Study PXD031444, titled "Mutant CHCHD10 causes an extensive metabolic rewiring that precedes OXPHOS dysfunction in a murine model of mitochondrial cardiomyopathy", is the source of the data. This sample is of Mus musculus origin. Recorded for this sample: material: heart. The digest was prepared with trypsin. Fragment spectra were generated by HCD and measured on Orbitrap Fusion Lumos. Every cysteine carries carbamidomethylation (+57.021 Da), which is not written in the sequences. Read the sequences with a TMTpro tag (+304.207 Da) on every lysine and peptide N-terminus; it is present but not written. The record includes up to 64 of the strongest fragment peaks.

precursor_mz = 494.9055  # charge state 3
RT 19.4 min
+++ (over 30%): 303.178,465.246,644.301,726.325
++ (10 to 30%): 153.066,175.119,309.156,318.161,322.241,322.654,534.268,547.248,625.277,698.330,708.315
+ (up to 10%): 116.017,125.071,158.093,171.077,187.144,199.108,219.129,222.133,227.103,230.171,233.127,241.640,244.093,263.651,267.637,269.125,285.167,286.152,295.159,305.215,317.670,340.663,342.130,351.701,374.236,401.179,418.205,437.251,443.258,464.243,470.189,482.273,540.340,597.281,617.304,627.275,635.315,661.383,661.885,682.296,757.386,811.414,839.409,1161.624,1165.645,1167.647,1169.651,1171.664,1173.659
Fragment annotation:
| m/z | ion |
|---|---|
| 175.119 | y1 |
| 303.178 | y2 |
| 418.205 | y3 |
| 547.248 | y4 |
| 644.301 | y5 |
| 322.654 | y5++ |
| 757.386 | y6 |
| 465.246 | b1 |
| 625.277 | b2 |
| 726.325 | b3 |
| 839.409 | b4 |
| 158.093 | y1-NH3 |
| 285.167 | y2-H2O |
| 286.152 | y2-NH3 |
| 401.179 | y3-NH3 |
| 627.275 | y5-NH3 |
| 708.315 | b3-H2O |
| 437.251 | a1 |
| 597.281 | a2 |
| 698.330 | a3 |
| 811.414 | a4 |
| 199.108 | internal-PE-CO |
| 227.103 | internal-PE |
| 244.093 | internal-DQ |
| 342.130 | internal-PED |
| 470.189 | internal-PEDQ |
| 305.215 | cleaved tag |
What it could be: {"CCTLPEDQR": "confident, 99%"}
PTMs: only the fixed ones | Molecular formula: C53[13C]7H100N16[15N]2O21S2 | Error: +1.3 ppm | Share of listed intensity explained: 65% | Bond coverage: 8 of 8 | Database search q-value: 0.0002 | Protein's organism: Mus musculus | Observed mass: 1481.695 Da